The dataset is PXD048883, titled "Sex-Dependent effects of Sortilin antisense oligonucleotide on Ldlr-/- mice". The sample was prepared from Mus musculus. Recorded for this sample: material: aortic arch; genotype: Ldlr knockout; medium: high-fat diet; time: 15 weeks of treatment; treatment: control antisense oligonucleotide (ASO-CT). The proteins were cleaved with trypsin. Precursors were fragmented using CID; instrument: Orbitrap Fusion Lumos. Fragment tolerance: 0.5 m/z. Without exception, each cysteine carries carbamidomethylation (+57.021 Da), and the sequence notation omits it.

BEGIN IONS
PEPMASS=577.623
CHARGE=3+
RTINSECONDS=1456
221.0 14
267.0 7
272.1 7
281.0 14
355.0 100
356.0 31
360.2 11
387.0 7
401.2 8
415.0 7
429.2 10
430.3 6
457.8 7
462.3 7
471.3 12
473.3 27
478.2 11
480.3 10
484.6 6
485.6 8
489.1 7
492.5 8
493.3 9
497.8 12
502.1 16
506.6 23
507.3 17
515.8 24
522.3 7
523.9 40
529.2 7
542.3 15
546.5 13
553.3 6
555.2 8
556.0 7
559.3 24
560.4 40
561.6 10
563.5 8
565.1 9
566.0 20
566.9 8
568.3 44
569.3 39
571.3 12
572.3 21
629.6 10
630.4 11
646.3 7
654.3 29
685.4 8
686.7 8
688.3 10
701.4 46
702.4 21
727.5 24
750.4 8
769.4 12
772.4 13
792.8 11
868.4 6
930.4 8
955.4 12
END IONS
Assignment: KSPSEN(deam)GGNSAEVLNVK (85%); or KSPSENGGN(deam)SAEVLNVK (5%)
Share of listed intensity explained: 21% | Protein's organism: Mus musculus | Precursor neutral mass: 1729.847 Da | Order not fixed by the main ion series: K1-E5, N6-S10, N15-K17
Peak labels under the best match: y3+ = 360.2, y7++ = 387.0, b10-H2O++ = 471.3, y4+ = 473.3, b10++ = 480.3, b11++ or y10++ = 515.8, b5+ = 529.2, y5+ = 572.3, y6+ = 701.4, y6+ iso1 = 702.4, y7+ = 772.4, b16++ or y16-H2O++ = 792.8